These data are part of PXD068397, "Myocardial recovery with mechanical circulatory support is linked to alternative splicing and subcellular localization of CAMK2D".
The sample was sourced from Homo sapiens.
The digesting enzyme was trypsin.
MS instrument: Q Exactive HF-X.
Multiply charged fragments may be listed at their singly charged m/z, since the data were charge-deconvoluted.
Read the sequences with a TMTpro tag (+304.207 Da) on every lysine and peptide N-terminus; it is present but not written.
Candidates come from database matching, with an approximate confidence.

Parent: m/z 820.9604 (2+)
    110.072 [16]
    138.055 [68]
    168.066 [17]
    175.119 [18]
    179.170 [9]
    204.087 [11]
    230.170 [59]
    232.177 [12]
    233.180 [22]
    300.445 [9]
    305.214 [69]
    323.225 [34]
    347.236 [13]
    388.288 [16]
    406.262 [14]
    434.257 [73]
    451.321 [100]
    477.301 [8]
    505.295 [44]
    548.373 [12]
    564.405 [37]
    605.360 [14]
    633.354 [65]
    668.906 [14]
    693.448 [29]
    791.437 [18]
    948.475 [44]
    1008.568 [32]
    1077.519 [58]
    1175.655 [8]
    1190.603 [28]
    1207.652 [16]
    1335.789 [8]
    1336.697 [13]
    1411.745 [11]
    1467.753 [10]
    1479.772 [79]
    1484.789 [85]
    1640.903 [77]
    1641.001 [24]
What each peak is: 451.321 (y1+), 564.405 (y2+), 693.448 (y3+), 1008.568 (y5+), 434.257 (b1+), 505.295 (b2+), 633.354 (b3+), 948.475 (b5+), 1077.519 (b6+), 1190.603 (b7+), 406.262 (a1+), 477.301 (a2+), 605.360 (a3+), 305.214 (tag ion)
Leading candidate: EAQWEELK, 99%
Modifications: only the fixed ones
Mass error: -0.3 ppm
Explained intensity: 48%
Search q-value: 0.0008
Organism: Homo sapiens
Observed mass: 1639.906 Da
Order not shown by the fragments: W4-E5